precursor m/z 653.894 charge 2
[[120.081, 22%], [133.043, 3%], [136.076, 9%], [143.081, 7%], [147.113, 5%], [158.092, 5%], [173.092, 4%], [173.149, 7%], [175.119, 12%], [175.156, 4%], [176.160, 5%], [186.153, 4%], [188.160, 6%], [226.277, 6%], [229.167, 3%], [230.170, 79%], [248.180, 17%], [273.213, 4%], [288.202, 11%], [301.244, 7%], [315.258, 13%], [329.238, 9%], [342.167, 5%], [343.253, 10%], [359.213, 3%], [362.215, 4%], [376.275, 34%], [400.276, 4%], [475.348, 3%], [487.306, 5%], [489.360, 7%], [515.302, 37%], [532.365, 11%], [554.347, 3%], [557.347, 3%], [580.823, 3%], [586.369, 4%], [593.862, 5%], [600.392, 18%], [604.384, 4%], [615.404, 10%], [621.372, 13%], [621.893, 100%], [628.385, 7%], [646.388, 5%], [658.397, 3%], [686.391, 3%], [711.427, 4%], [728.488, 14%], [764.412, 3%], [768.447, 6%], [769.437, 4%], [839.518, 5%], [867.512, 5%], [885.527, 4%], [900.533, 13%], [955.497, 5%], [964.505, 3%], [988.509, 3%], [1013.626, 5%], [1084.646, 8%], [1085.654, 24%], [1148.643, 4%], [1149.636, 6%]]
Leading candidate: (tmt)-LGDIM(ox)GVK(tmt) 99%
Modifications: a TMT 6/10/11-plex tag on the N-terminus, oxidation on M5 and a TMT 6/10/11-plex tag on K8; Formula: C52[13C]8H105N11[15N]2O16S; Calculated mass: 1305.7732 Da; Cleavages seen: 7 of 7; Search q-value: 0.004; Protein match: Pre-mRNA-splicing factor ATP-dependent RNA helicase PRP16 (DHX38, Q92620); Location: 475-482; Precursor neutral mass: 1305.773 Da
Peak assignments:
[[120.081, 22%] ?, [133.043, 3%] ?, [136.076, 9%] ?, [143.081, 7%] ?, [147.113, 5%] ?, [158.092, 5%] ?, [173.092, 4%] ?, [173.149, 7%] ?, [175.119, 12%] ?, [175.156, 4%] ?, [176.160, 5%] ?, [186.153, 4%] ?, [188.160, 6%] ?, [226.277, 6%] ?, [229.167, 3%] ?, [230.170, 79%] cleaved tag, [248.180, 17%] ?, [273.213, 4%] ?, [288.202, 11%] ?, [301.244, 7%] ?, [315.258, 13%] a1, [329.238, 9%] ?, [342.167, 5%] ?, [343.253, 10%] b1, [359.213, 3%] ?, [362.215, 4%] ?, [376.275, 34%] y1, [400.276, 4%] b2, [475.348, 3%] y2, [487.306, 5%] a3, [489.360, 7%] ?, [515.302, 37%] b3, [532.365, 11%] y3, [554.347, 3%] ?, [557.347, 3%] ?, [580.823, 3%] ?, [586.369, 4%] ?, [593.862, 5%] ?, [600.392, 18%] a4, [604.384, 4%] ?, [615.404, 10%] y4-CH4SO, [621.372, 13%] ?, [621.893, 100%] prec-CH4SO(2+), [628.385, 7%] b4, [646.388, 5%] ?, [658.397, 3%] ?, [686.391, 3%] ?, [711.427, 4%] b5-CH4SO, [728.488, 14%] y5-CH4SO, [764.412, 3%] ?, [768.447, 6%] b6-CH4SO, [769.437, 4%] ?, [839.518, 5%] ?, [867.512, 5%] b7-CH4SO, [885.527, 4%] ?, [900.533, 13%] y7-CH4SO, [955.497, 5%] ?, [964.505, 3%] ?, [988.509, 3%] ?, [1013.626, 5%] ?, [1084.646, 8%] ?, [1085.654, 24%] ?, [1148.643, 4%] ?, [1149.636, 6%] ?]

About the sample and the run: Source species: Homo sapiens. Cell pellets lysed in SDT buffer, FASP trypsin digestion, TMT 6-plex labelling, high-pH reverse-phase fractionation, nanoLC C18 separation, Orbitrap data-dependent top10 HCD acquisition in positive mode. Sample details: strain: SaOS-2; material: osteosarcoma cells; tmt mix: MST4 overexpression and empty vector control, three replicates each. Digest: trypsin. The measurements used Orbitrap Fusion as the mass spectrometer and HCD for fragmentation.